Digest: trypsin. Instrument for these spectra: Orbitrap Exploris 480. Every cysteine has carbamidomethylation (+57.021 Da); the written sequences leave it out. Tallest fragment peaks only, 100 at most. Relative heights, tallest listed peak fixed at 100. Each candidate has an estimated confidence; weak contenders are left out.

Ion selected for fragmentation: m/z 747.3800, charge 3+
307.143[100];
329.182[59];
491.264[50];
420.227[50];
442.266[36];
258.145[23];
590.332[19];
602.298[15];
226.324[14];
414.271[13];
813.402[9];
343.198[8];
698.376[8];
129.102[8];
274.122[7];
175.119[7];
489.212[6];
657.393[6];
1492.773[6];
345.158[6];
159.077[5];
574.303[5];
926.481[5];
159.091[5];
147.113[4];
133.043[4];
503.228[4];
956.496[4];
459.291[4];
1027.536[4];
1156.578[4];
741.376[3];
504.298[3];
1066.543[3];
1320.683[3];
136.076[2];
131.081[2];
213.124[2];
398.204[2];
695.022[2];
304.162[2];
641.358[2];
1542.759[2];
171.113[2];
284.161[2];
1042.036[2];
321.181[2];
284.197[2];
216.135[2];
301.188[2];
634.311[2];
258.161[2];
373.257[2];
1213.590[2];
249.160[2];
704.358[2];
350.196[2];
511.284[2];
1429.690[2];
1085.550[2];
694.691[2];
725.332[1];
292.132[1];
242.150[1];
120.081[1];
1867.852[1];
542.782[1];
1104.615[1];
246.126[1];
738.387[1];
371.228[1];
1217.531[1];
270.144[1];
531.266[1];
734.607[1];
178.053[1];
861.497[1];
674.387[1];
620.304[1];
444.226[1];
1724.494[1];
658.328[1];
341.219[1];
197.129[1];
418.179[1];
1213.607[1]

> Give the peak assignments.
a(2) at 131.081, b(2) at 159.077, imm. W at 159.091, y(1) at 175.119, y(5)(2+) at 321.181, b(3) at 345.158, y(3) at 373.257, y(7)-H2O(2+) at 398.204, y(4) at 504.298, b(9)(2+) at 542.782, b(5) at 602.298, y(11)-NH3(2+) at 634.311, y(5) at 641.358, y(17)(3+) at 694.691, y(17)(3+) 13C at 695.022, y(6) at 698.376, p-H2O(3+) at 741.376, y(7) at 813.402, y(8) at 926.481, b(8) at 956.496, y(9) at 1027.536, b(9)-H2O at 1066.543, y(10) at 1156.578, b(10) at 1213.590, b(13) at 1542.759, b(16) at 1867.852

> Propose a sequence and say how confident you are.
ASWTRPEKQETLDGHMVVR (prob. 0.99)